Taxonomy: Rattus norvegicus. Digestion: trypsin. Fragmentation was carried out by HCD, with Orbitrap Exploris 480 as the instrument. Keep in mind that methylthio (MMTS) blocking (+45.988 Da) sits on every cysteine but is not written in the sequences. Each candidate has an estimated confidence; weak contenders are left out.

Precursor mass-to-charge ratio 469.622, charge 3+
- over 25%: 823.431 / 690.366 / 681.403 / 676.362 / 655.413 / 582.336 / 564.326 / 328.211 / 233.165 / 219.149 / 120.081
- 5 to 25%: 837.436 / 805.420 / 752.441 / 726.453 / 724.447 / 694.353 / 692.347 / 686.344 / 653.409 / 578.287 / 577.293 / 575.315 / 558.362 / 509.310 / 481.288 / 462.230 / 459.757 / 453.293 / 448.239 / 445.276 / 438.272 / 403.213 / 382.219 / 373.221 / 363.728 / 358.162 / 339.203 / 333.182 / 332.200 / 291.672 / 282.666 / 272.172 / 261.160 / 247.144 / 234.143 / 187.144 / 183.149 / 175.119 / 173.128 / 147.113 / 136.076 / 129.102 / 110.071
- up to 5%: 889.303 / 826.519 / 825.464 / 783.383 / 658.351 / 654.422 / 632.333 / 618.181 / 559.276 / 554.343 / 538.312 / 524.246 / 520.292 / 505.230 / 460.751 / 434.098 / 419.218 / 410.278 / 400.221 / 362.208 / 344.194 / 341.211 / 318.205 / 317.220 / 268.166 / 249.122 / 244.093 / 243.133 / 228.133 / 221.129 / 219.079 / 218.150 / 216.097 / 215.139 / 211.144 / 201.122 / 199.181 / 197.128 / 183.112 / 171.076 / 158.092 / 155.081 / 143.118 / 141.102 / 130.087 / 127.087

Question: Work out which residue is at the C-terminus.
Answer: Lysine [K].

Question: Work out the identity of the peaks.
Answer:
ion	m/z
y1	147.11
y2	218.15
y3	317.22
y5	445.28
y6	558.36
y7	655.41
y7++	328.21
y8	726.45
y8++	363.73
b4	382.22
b5	481.29
b6	582.34
b6++	291.67
b7	681.40
b8	752.44
y1-H2O	129.10
y1-NH3	130.09
y2-NH3	201.12
b6-H2O	564.33
b6-H2O++	282.67
b7-H2O++	332.20
a5	453.29
a6	554.34
a7	653.41
a8	724.45
int(GAV)	228.13
int(PAV)	268.17
int(APLG)	339.20
int(PLGAV)	438.27
int(PLGAVA)	509.31

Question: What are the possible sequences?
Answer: RGPAVTVAPLGAVAK (0.99)
Probably mixed in: M[Oxidation]CHPSVDGFTPR/3 at m/z 470.20, with y1 175.12, y2 272.17, y3 373.22, b3 434.10, y4 520.29, b5 618.18, b8 889.30